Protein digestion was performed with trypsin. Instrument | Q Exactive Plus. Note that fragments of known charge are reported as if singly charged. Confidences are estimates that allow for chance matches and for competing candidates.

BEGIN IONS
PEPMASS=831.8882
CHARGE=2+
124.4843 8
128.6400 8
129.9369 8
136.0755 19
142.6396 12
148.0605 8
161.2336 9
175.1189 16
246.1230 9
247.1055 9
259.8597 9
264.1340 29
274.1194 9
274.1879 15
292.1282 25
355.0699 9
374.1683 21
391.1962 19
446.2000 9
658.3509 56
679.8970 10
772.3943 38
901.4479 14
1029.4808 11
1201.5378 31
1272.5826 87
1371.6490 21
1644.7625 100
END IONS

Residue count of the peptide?
The peptide is 14 residues long.

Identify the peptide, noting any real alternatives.
QYVAD[Carbamidomethyl]QENPSAEVR, 90%

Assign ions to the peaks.
Imm-Y at 136.0755 | y1 at 175.1189 | a2 at 264.1340 | b2-H2O at 274.1194 | y2 at 274.1879 | b2 at 292.1282 | b3-NH3 at 374.1683 | b3 at 391.1962 | y6 at 658.3509 | y7 at 772.3943 | y8 at 901.4479 | y9 at 1029.4808 | y10 at 1201.5378 | y11 at 1272.5826 | y12 at 1371.6490

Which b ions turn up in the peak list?
b2 and b3.

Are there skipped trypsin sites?
None were missed.